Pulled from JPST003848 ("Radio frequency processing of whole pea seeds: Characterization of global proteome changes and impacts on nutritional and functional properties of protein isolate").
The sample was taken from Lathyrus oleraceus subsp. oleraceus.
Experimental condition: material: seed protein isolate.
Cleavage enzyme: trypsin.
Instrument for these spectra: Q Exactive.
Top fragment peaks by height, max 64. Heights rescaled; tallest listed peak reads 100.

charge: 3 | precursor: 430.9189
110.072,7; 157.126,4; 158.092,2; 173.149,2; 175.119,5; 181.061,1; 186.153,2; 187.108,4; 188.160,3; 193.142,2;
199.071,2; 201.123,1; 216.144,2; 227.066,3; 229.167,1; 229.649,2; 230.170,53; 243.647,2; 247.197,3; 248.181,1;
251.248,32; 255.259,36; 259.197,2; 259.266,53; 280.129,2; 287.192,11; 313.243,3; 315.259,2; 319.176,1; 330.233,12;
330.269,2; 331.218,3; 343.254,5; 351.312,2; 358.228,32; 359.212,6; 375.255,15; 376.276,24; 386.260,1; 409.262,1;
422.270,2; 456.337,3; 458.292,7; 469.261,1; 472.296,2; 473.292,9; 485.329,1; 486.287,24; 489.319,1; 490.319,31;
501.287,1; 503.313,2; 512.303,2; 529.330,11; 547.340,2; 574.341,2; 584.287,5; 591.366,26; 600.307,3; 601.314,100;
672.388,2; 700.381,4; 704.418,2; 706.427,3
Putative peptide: [+229.1629]-GAQDVTNK[+229.1629]
Confidence: almost certain
Other contenders: none in contention
Chemical formula: C49[13C]8H97N13[15N]2O18 | Matched intensity: 59% | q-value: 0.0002 | Neutral mass: 1289.735 Da | Order not fixed by the main ion series: none
Annotated peaks:
ion	m/z
int(VT)	201.12
intact tag	230.17
a1	259.20
b1	287.19
a2	330.23
b2	358.23
y1	376.28
a3	458.29
b3-NH3	469.26
y2-NH3	473.29
b3	486.29
y2	490.32
y3-NH3	574.34
b4-NH3	584.29
y3	591.37
b4	601.31
a5	672.39
b5	700.38